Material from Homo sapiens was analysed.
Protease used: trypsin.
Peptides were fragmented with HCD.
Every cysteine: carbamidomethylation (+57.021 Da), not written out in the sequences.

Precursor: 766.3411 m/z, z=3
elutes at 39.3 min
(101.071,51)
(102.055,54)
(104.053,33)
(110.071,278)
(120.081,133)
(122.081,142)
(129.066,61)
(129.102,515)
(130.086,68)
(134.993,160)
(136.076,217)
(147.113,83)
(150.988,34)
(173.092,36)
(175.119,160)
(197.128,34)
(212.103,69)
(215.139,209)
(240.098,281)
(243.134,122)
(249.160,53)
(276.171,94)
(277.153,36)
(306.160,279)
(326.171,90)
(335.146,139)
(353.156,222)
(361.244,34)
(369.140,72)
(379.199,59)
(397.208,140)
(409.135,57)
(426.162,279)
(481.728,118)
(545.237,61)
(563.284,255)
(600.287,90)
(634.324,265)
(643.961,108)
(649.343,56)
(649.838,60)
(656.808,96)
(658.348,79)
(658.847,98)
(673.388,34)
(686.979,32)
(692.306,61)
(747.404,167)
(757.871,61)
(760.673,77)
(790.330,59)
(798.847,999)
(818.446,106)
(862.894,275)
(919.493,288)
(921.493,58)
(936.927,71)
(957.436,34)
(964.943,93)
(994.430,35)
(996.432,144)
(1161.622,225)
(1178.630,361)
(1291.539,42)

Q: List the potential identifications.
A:
  [Gln->pyro-Glu]-QQEGFKPNYMENREQEMR	near certain

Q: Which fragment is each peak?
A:
798.847,y12^2
240.098,b2
426.162,b4
306.160,y2
862.894,y13^2
136.076,immonium Y
175.119,y1
996.432,b16^2
120.081,immonium F
481.728,y7^2
964.943,y15^2
369.140,b3
212.103,a2
692.306,y5
790.330,y12-NH3^2
409.135,b4-NH3
102.055,immonium E
101.071,immonium Q
104.053,immonium M